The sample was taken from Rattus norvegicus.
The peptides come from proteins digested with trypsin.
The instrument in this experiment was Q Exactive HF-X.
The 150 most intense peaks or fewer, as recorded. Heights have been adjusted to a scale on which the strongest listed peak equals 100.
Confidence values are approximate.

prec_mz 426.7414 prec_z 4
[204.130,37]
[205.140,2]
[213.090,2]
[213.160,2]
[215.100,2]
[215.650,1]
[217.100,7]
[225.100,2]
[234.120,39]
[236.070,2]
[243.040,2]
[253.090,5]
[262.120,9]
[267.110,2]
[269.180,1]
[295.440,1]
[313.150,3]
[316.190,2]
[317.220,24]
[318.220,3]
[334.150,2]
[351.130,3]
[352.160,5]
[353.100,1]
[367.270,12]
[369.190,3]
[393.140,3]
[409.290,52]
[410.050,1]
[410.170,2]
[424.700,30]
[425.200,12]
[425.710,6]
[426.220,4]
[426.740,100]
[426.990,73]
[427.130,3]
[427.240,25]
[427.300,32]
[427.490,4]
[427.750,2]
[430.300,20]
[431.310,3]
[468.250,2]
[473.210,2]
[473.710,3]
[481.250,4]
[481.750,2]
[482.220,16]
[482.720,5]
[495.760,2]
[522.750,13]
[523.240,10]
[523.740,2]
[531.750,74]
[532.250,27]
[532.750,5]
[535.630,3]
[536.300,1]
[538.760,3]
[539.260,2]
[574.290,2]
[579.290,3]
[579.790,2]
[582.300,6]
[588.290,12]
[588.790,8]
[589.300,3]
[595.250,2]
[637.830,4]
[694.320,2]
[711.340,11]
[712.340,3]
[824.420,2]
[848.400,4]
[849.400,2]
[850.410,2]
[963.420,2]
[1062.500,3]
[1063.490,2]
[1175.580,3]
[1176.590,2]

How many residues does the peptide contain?
The peptide has 15 residues.

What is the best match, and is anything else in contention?
VDHENVRPDIVLLGK (high, 99%)

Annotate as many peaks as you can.
b2 215.100, y3 317.220, y3 iso1 318.220, b3-H2O 334.150, b3 352.160, int(RPD) 369.190, precursor++++ 426.740, precursor++++ iso1 426.990, precursor++++ iso2 427.240, precursor++++ iso3 427.490, y4 430.300, b9-H2O++ 522.750, b9-NH3++ 523.240, b9-NH3++ iso1 523.740, b9++ 531.750, b9++ iso1 532.250, b9++ iso2 532.750, y14+++ 535.630, b10-H2O++ 579.290, b10-H2O++ iso1 579.790, b10++ 588.290, b10++ iso1 588.790, b5 595.250, b11++ 637.830, b6 694.320, b9 1062.500, b10 1175.580, b10 iso1 1176.590